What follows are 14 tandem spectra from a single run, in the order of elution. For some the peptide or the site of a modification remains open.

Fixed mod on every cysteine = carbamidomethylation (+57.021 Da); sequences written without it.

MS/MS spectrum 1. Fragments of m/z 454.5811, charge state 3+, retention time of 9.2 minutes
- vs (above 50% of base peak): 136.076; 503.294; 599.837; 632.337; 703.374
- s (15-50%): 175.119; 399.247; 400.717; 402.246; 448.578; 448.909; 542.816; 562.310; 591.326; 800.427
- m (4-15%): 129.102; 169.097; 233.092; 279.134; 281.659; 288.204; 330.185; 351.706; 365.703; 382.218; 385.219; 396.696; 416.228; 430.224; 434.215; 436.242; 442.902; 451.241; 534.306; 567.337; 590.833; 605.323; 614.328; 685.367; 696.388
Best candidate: YNRKPAETNLR
How sure: 99%
Monoisotopic mass: 1360.7211 Da; Precursor mass error: +0.2 ppm; Share of listed intensity explained: 85%
Peak labels: imm Y 136.076 | PA internal 169.097 | y1 175.119 | b4++ 281.659 | y2 288.204 | b5++ 330.185 | b6++ 365.703 | y3-NH3 385.219 | NRK internal 399.247 | y7++ 400.717 | y3 402.246 | b7++ 430.224 | b3 434.215 | precursor-H2O+++ 448.578 | precursor-NH3+++ 448.909 | y4 503.294 | y9-NH3++ 534.306 | y9++ 542.816 | b4 562.310 | y10-H2O++ 590.833 | y10-NH3++ 591.326 | y10++ 599.837 | y5-H2O 614.328 | y5 632.337 | y6-H2O 685.367 | y6 703.374 | y7 800.427

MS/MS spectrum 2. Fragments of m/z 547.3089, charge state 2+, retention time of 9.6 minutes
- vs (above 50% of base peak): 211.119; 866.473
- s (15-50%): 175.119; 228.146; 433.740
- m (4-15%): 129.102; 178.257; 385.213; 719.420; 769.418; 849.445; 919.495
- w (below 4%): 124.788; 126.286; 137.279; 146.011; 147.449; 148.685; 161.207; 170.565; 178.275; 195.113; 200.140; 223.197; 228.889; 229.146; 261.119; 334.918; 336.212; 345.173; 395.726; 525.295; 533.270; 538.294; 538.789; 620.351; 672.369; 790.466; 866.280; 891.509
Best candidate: ARPPPTVAER
How sure: 99%
Monoisotopic mass: 1092.6040 Da; Precursor mass error: -0.7 ppm; Share of listed intensity explained: 81%; From protein: BTB/POZ domain-containing protein 17 (Btbd17, Q9DB72)
Peak labels: y1 175.119 | PP internal 195.113 | b2-NH3 211.119 | b2 228.146 | y7++ 385.213 | y8++ 433.740 | b6 620.351 | y6 672.369 | b7 719.420 | y7 769.418 | y8-NH3 849.445 | y8 866.473 | a9 891.509 | b9 919.495

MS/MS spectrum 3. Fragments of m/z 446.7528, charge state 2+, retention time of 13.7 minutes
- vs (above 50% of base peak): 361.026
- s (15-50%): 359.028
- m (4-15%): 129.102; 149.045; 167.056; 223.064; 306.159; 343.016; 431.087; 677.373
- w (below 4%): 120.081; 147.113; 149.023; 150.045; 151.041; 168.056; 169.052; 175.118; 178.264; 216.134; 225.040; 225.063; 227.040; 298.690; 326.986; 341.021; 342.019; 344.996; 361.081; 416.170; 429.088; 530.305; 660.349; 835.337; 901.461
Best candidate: SKFANLGR
How sure: 90%
Monoisotopic mass: 891.4926 Da; Precursor mass error: -1.8 ppm; Share of listed intensity explained: 7%; From protein: Phosphatase and actin regulator 1 (Phactr1, Q2M3X8)
Peak labels: imm F 120.081 | y1 175.118 | b2 216.134 | y5 530.305 | y6-NH3 660.349 | y6 677.373

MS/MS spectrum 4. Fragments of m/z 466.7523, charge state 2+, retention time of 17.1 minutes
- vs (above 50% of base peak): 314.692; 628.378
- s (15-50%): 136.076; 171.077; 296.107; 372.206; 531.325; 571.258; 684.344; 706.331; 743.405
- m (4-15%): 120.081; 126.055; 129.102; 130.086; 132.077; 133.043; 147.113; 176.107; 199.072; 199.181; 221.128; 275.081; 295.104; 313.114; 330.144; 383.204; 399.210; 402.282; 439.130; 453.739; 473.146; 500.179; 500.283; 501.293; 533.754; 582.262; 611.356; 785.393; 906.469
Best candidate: ILAAACASR
How sure: 60%
Other contenders: another sequence or form 40%
Peak labels: imm C(cam) 133.043 | a2 199.181 | y7 706.331
Likely also present: ESNCYDPERVK (3+, m/z 466.21): y1 147.113 | y3 402.282 | y4 531.325 | y5 628.378 | y6 743.405 | y7 906.469

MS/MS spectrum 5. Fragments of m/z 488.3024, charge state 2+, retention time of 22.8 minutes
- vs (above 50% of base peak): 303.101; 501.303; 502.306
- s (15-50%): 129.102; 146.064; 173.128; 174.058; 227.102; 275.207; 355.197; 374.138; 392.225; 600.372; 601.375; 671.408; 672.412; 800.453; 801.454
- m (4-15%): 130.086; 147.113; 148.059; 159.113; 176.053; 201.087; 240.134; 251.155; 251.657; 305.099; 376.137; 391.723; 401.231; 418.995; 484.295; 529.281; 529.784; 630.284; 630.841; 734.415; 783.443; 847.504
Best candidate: unknown

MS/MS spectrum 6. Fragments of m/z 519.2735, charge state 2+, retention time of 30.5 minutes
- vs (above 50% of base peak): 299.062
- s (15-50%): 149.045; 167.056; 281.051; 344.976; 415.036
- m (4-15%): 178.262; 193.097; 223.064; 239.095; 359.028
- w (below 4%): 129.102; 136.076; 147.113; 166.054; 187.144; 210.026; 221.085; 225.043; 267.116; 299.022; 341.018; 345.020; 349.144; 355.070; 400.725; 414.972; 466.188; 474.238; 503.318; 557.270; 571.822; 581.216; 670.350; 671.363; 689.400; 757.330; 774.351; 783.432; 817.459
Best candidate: GYQWLKDK
How sure: 90%
Monoisotopic mass: 1036.5342 Da; Precursor mass error: -1.7 ppm; Share of listed intensity explained: 6%; From protein: Voltage-gated potassium channel subunit beta-2 (Kcnab2, P62482)
Peak labels: y1-H2O 129.102 | imm Y 136.076 | y1 147.113 | a2 193.097 | y6-NH3++ 400.725 | y4 503.318 | y5 689.400 | y6 817.459

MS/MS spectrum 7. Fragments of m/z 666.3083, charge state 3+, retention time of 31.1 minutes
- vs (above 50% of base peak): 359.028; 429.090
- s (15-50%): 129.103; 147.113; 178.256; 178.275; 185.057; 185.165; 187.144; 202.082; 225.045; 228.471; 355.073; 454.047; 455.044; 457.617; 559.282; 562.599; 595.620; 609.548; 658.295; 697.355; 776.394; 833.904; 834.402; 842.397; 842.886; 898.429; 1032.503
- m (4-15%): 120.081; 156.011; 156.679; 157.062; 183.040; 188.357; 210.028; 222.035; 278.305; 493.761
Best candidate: SNEDGTFTICHKTEVMK
How sure: 90%
Monoisotopic mass: 1995.9030 Da; Precursor mass error: +0.0 ppm; Share of listed intensity explained: 28%; From protein: Copine-5 (Cpne5, Q8JZW4)
Peak labels: imm F 120.081 | y1-H2O 129.103 | y1 147.113 | b2-NH3 185.057 | b2 202.082 | y11++ 697.355 | y13++ 776.394 | y14++ 833.904 | y14++ isotope 834.402 | y15++ 898.429 | y8 1032.503

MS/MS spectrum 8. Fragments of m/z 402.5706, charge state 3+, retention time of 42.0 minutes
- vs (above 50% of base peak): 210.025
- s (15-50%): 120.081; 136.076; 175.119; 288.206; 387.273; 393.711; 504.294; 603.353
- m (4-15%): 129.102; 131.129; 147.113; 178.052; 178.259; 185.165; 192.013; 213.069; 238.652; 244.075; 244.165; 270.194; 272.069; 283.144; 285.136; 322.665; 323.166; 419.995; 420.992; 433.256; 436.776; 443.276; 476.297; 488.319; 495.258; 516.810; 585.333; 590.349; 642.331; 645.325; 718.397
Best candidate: LRYAVDTVLR
How sure: 99%
Monoisotopic mass: 1204.6928 Da; Precursor mass error: -2.3 ppm; Share of listed intensity explained: 34%; From protein: Brevican core protein (Bcan, Q61361)
Peak labels: imm Y 136.076 | y1 175.119 | b2 270.194 | y2 288.206 | y3 387.273 | b3 433.256 | a4 476.297 | y4 488.319 | b4 504.294 | y5-H2O 585.333 | b5 603.353 | b6 718.397

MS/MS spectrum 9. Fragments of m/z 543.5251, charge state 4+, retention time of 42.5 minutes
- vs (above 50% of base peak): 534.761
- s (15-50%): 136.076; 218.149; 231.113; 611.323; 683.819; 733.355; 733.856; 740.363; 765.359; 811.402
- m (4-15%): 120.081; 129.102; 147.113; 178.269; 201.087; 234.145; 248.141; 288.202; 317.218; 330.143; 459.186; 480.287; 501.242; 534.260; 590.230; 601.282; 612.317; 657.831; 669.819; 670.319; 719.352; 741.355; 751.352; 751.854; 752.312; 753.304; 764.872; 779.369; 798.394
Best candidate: ANDKLDTVLEKSEEHIDSK
How sure: 60%
Other contenders: another sequence or form 40%
Peak labels: y1-H2O 129.102 | y1 147.113 | y2 234.145 | y10++ 601.282 | y11++ 657.831 | b7-H2O 740.363 | b7-NH3 741.355

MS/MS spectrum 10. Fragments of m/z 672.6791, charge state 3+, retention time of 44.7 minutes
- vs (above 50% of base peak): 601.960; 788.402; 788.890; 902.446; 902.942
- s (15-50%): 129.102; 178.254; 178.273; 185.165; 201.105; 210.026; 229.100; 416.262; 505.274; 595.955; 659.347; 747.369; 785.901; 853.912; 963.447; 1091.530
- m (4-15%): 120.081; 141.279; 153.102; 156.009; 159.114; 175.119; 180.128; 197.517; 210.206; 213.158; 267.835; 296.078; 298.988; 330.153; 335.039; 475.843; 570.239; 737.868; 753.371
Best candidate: LVPMTVFHKTDSEDLQR
How sure: 99%
Monoisotopic mass: 2015.0146 Da; Precursor mass error: +0.4 ppm; Share of listed intensity explained: 53%; From protein: Prolyl endopeptidase-like (Prepl, Q8C167)
Peak labels: imm F 120.081 | y1 175.119 | a2 185.165 | b2 213.158 | y3 416.262 | y15+++ 601.960 | y12++ 737.868 | y6 747.369 | y13++ 788.402 | y14++ 853.912 | y15++ 902.446 | y15++ isotope 902.942 | y8 963.447 | y9 1091.530

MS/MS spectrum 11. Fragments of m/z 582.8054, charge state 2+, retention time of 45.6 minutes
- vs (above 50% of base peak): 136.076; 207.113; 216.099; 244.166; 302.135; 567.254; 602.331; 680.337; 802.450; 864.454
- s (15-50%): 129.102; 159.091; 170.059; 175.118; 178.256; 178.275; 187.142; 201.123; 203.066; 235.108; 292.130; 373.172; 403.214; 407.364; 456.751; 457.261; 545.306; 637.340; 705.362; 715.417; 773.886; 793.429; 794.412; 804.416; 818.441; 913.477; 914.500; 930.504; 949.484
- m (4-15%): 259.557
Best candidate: AYQSLGGPFPK
How sure: 99%
Monoisotopic mass: 1163.5975 Da; Precursor mass error: -1.1 ppm; Share of listed intensity explained: 40%; From protein: Neurosecretory protein VGF (Vgf, Q0VGU4)
Peak labels: y1-H2O 129.102 | imm Y 136.076 | a2 207.113 | b2 235.108 | y2 244.166 | y9-H2O++ 456.751 | y5 545.306 | y6 602.331 | y7 715.417 | y8 802.450 | y9-NH3 913.477 | y9 930.504

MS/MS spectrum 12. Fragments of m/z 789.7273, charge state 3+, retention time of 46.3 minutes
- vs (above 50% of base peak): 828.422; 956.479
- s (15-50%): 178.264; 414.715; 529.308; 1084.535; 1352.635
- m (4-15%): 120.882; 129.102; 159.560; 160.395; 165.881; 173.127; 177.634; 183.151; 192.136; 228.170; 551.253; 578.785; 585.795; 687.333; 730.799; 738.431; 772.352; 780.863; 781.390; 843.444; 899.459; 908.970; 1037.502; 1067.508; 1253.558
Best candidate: LGDQHADKAFSIQGAPSDSGPLR
How sure: 90%
Monoisotopic mass: 2366.1615 Da; Precursor mass error: -0.6 ppm; Share of listed intensity explained: 55%
Peak labels: y8++ 414.715 | y5 529.308 | b5 551.253 | y8 828.422 | y9 899.459 | y18++ 908.970 | y10 956.479 | y11-NH3 1067.508 | y11 1084.535

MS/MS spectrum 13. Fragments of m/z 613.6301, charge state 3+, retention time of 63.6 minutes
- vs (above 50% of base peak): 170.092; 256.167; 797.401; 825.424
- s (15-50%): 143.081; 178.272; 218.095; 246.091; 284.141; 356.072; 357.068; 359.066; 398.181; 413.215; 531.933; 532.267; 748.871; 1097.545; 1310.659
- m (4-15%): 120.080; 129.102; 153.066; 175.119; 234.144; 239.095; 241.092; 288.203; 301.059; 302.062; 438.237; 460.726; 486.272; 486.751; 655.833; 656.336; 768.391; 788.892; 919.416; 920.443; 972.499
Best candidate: NMPWNVDTLSKDGFSK
How sure: 90%
Monoisotopic mass: 1837.8669 Da; Precursor mass error: +0.9 ppm; Share of listed intensity explained: 41%; From protein: Hsp90 co-chaperone Cdc37 (Cdc37, Q61081)
Peak labels: imm F 120.080 | y1-H2O 129.102 | a2 218.095 | y2 234.144 | b2 246.091 | PWN internal 398.181 | y4 438.237 | y14+++ 531.933 | y14+++ isotope 532.267 | y12++ 655.833 | y12++ isotope 656.336 | y13++ 748.871 | y7 768.391 | y14-NH3++ 788.892 | y14++ 797.401 | y10 1097.545 | y12 1310.659

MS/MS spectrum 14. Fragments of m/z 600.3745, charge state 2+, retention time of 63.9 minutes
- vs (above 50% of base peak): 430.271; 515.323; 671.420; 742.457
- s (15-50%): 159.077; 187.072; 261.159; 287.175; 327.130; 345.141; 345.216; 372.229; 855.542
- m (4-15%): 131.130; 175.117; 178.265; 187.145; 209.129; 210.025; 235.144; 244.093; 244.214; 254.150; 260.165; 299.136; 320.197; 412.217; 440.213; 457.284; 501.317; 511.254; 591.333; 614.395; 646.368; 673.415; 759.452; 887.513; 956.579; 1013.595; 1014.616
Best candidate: KSTVVVQALVR
How sure: 30%
Other contenders: another sequence or form 70%
Peak labels: y1 175.117 | b5 515.323 | b6 614.395 | b7 742.457

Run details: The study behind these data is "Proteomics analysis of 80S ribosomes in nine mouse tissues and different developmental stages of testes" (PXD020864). This one is from Mus musculus. Conditions of this sample: material: brain; time: adult; extract: 80S ribosome (monosome) proteins. Peptides were produced with trypsin as the protease. Spectra were recorded on Orbitrap Fusion Lumos using HCD fragmentation.